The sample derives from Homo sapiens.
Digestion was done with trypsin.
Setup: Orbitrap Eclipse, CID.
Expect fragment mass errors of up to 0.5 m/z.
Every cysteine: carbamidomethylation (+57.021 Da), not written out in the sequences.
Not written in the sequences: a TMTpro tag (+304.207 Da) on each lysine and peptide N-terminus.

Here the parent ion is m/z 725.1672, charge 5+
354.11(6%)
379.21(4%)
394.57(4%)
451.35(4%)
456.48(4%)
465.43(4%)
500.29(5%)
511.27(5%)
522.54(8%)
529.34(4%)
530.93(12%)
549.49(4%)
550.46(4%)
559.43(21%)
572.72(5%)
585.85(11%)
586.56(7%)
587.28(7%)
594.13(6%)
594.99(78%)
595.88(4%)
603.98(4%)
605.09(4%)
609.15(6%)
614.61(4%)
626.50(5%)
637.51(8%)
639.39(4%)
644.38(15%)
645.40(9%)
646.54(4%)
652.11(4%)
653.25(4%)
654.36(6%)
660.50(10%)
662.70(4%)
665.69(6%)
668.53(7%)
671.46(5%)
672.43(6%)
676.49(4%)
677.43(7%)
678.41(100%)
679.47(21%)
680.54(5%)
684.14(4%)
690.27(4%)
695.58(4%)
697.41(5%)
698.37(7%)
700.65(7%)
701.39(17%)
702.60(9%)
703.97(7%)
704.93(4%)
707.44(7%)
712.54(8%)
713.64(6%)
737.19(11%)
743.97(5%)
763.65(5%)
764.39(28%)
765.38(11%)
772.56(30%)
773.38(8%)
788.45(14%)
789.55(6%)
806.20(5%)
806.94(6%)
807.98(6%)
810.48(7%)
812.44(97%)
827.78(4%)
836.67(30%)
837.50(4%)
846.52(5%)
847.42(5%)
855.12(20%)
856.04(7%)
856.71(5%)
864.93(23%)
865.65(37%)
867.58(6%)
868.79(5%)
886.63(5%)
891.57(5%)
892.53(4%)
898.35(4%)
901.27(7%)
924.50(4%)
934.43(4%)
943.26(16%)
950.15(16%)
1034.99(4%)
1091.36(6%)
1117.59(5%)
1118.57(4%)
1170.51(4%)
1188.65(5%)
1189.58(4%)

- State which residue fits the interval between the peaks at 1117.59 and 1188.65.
  The gap comes to 71.06. The residue that fits is alanine (A), residue mass 71.04.

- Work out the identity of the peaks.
  587.28: y(5)
644.38: y(6) +G
701.39: y(7) +G
788.45: y(8) +S
772.56: y(16)(2+)
836.67: y(18)(2+) +GA
864.93: y(19)(2+) +G
943.26: y(21)(2+) +GV
812.44: y(28)(3+)
855.12: y(30)(3+) +GA
950.15: y(33)(3+) +PGM
678.41: b(4)
530.93: b(8)(2+)
1117.59: b(9) +G
1188.65: b(10) +A
594.99: b(10)(2+)
660.50: b(4)-18
559.43: b(3)-18 or b(9)(2+)
679.47: b(4)+i
789.55: y(8)+i
1118.57: b(9)+i
1189.58: b(10)+i

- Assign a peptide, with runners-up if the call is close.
  QSGTPPGMGAPGVPGAAGVGGAGGREPSTASGGGQLNR
Confidence: confident, 99%